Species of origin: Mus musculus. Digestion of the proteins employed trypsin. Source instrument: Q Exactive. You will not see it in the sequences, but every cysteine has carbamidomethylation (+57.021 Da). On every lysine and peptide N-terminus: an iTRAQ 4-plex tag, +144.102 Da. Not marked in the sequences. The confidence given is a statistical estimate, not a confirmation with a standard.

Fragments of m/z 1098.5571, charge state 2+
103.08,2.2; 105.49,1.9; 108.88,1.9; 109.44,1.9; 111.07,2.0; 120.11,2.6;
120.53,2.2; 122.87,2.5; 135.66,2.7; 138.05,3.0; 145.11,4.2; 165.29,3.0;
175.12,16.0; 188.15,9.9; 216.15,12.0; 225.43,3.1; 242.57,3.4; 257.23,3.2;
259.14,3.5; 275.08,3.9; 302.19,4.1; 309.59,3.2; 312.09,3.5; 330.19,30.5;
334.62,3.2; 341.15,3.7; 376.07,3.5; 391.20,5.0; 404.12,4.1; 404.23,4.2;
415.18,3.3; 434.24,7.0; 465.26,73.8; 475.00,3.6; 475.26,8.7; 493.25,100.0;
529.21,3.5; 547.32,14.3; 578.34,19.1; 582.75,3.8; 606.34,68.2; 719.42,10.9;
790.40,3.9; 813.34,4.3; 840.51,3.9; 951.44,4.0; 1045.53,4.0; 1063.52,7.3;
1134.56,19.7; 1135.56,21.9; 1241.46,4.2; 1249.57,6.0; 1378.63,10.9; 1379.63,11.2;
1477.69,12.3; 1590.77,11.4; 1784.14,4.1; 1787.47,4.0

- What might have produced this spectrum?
  - ANYLIVEDAICNELGTTR (99%)

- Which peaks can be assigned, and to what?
  175.12 = y1, 434.24 = y4, 547.32 = y5, 790.40 = y7, 1063.52 = y9, 1134.56 = y10, 1378.63 = y12, 1477.69 = y13, 1590.77 = y14, 216.15 = b1, 330.19 = b2, 493.25 = b3, 606.34 = b4, 719.42 = b5, 259.14 = y2-NH3, 1045.53 = b8-NH3, 188.15 = a1, 302.19 = a2, 465.26 = a3, 578.34 = a4, 275.08 = internal-CN, 391.20 = internal-NYL, 404.12 = internal-CNE, 415.18 = internal-VEDA, 145.11 = intact tag, 1135.56 = y10 iso1, 1379.63 = y12 iso1

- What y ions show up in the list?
  y1, y4, y5, y7, y9, y10, y12, y13 and y14.

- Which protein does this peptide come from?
  Probable C-mannosyltransferase DPY19L4 (Dpy19l4, A2AJQ3), residues 637 to 654.

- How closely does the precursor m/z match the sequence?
  -0.8 ppm, based on a calculated m/z of 1098.5580.

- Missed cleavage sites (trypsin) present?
  No missed sites.